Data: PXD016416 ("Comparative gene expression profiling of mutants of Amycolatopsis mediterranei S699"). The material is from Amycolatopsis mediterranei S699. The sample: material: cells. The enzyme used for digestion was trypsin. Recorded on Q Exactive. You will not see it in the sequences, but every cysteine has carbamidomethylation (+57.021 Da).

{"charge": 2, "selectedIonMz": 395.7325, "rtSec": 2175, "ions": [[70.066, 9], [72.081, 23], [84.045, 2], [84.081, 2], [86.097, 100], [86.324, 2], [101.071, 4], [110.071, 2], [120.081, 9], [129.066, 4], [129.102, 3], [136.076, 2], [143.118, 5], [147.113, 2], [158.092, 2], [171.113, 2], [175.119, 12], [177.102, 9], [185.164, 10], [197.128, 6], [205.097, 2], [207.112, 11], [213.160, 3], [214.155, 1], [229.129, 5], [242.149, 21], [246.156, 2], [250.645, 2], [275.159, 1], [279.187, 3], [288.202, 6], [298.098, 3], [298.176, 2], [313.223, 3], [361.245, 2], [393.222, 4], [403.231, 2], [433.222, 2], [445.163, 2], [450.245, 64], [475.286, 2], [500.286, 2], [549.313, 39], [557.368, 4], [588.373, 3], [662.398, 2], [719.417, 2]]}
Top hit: AGLVGFAR, probability 0.99
Modified residues: none | Bonds covered: 7 of 7 | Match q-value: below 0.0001 | Protein match: 3-oxoacyl-[acyl-carrier-protein] reductase (RAM_25155, A0A9R0UA44) | Residues: 145-152 | Taxon: Amycolatopsis mediterranei | Neutral mass: 789.450 Da
Explained peaks: 72.081 imm(V), 86.097 imm(L/I), 101.071 a2, 120.081 imm(F), 129.066 b2, 143.118 int(GL-CO), 158.092 y1-NH3, 171.113 int(GL), 175.119 y1, 177.102 int(GF-CO), 185.164 int(LV-CO), 205.097 int(GF), 213.160 int(LV), 214.155 a3, 229.129 y2-NH3, 242.149 b3, 246.156 y2, 275.159 y5++, 393.222 y3, 433.222 y4-NH3, 450.245 y4, 549.313 y5, 662.398 y6, 719.417 y7